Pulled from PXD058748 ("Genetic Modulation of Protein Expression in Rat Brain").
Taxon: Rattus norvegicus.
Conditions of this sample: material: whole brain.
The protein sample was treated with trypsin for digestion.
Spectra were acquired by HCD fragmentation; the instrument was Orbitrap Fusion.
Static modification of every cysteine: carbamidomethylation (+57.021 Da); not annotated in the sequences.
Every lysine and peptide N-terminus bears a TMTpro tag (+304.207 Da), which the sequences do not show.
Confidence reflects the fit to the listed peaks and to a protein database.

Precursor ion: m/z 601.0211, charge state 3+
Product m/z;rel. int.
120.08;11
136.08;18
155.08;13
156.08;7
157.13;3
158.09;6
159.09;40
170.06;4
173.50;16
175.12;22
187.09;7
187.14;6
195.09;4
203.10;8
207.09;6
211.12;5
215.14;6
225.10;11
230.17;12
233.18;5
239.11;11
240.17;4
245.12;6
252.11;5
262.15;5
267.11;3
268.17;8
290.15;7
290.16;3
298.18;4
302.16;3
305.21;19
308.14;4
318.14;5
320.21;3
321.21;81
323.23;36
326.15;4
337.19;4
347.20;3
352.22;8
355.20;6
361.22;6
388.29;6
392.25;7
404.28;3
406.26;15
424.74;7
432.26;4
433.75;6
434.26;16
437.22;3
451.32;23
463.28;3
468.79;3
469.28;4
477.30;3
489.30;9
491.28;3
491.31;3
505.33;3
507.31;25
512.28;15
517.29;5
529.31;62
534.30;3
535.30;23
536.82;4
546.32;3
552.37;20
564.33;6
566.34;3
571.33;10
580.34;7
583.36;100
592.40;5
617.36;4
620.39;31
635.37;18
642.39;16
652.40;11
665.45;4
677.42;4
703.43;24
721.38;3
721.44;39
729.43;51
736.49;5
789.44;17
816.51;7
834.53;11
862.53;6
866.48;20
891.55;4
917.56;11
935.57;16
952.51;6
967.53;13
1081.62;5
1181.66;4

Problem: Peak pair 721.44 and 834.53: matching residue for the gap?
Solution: The difference is 113.09, which corresponds to leucine or isoleucine (L/I), residue mass 113.08.

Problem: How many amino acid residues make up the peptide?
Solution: Residue count: 14.

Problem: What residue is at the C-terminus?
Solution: Arginine, symbol R.

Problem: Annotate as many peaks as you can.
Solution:
  158.09 y1-NH3+
  175.12 y1+
  245.12 y2-NH3+
  262.15 y2+
  268.17 int. LPG
  298.18 int. SLP
  305.21 whole tag
  308.14 int. THS-H2O
  326.15 int. THS
  355.20 int. SLPG
  406.26 b1+
  424.74 y8-H2O++
  432.26 y4+
  433.75 y8++
  489.30 b2-H2O+
  507.31 b2+
  512.28 y5-NH3+
  529.31 y5+
  536.82 b7++
  571.33 b8-H2O++
  580.34 b8++
  592.40 a3+
  620.39 b3+
  642.39 y6+
  703.43 b4-H2O+
  721.44 b4+
  729.43 y7+
  816.51 b5-H2O+
  834.53 b5+
  866.48 y8+
  917.56 b6-H2O+
  935.57 b6+
  967.53 y9+
  1181.66 y11+

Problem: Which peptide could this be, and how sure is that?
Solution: TTLTLTHSLPGISR
Match probability: 0.99

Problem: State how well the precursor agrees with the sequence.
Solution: With a calculated m/z of 601.0216, the error comes to -0.8 ppm.

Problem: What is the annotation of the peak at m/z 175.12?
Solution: The peak at m/z 175.12 belongs to y1+, i.e. the last residue (R), charge 1+.

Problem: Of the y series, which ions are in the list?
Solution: y1, y2, y4, y5, y6, y7, y8, y9 and y11.